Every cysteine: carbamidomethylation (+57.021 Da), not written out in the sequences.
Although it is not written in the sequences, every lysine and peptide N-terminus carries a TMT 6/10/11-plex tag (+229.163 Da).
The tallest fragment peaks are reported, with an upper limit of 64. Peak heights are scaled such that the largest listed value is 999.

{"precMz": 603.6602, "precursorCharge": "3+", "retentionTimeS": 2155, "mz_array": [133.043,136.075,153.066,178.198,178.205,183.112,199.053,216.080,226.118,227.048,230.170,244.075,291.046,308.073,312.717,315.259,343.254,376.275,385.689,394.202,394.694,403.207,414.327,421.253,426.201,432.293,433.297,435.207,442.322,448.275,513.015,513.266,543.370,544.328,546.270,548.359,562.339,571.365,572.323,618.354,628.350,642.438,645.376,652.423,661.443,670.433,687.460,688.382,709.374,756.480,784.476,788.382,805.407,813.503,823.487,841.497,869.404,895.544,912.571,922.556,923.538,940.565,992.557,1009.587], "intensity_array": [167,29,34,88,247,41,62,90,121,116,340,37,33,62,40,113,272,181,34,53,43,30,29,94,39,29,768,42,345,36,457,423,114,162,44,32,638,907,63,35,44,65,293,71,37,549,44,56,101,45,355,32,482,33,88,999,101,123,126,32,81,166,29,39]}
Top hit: IVEVNGVCM[Oxidation]EGK
How sure: very strong
Other possibilities: none
Modified residues: oxidation on M9
Share of listed intensity explained: 74%
Backbone bonds with an ion: 11 of 11
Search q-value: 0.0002
Observed mass: 1807.959 Da
Stretches of unproven order: none
Peaks accounted for: {"133.043": "immonium C(cam)", "230.170": "tag ion", "308.073": "internal CM[Oxidation]", "315.259": "a1", "343.254": "b1", "376.275": "y1", "403.207": "y5-CH4SO^2", "414.327": "a2", "426.201": "y5-H2O^2", "433.297": "y2", "435.207": "y5^2", "442.322": "b2", "543.370": "a3", "544.328": "y3-H2O", "562.339": "y3", "571.365": "b3", "642.438": "a4", "645.376": "y4-CH4SO", "652.423": "b4-H2O", "670.433": "b4", "709.374": "y4", "756.480": "a5", "784.476": "b5", "805.407": "y5-CH4SO", "813.503": "a6", "823.487": "b6-H2O", "841.497": "b6", "869.404": "y5", "912.571": "a7", "922.556": "b7-H2O", "923.538": "b7-NH3", "940.565": "b7"}

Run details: The sample was sourced from Mus musculus. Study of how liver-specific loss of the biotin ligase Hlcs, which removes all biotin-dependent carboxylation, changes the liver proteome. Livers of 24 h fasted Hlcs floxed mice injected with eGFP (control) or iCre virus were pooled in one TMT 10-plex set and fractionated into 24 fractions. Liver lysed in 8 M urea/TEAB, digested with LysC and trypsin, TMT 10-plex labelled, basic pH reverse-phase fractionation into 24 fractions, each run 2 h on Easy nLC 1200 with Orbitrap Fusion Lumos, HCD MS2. Sample conditions: run type: fraction series; material: liver; genotype: Hlcs floxed; time: 24 h fasted; tmt mix: eGFP-injected control and iCre-injected Hlcs liver knockout; fraction: 2. Enzyme: trypsin. For these measurements the instrument was Orbitrap Fusion Lumos and fragmentation was done by HCD.